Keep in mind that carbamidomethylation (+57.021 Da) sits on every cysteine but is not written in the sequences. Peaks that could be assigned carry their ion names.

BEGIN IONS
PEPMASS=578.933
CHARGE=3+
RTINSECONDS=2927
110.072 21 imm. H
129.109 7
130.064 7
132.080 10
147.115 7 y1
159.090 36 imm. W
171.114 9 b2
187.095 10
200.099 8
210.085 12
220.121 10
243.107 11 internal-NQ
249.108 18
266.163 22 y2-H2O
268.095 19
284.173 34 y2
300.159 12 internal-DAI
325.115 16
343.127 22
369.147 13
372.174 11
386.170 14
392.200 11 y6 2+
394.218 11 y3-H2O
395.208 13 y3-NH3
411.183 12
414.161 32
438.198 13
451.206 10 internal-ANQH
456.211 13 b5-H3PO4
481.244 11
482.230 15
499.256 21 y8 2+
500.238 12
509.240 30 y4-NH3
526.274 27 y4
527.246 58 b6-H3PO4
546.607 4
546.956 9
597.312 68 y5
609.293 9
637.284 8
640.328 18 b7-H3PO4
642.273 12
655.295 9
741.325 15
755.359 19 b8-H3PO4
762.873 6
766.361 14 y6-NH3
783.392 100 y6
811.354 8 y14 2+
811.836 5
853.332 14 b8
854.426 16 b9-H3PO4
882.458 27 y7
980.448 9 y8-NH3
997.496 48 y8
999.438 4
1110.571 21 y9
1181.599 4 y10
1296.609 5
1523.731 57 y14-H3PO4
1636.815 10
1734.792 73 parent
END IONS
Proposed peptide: IGS[+79.9663]TDAIDVWANQHK - 55%; IGST[+79.9663]DAIDVWANQHK - 40%
These differ only in where the modification sits.

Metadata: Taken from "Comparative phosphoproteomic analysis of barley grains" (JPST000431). The sample: organism: Hordeum vulgare; material: seed embryo; extract: phosphopeptide enrichment (HAMMOC). Protease: trypsin. Spectra from TripleTOF 5600.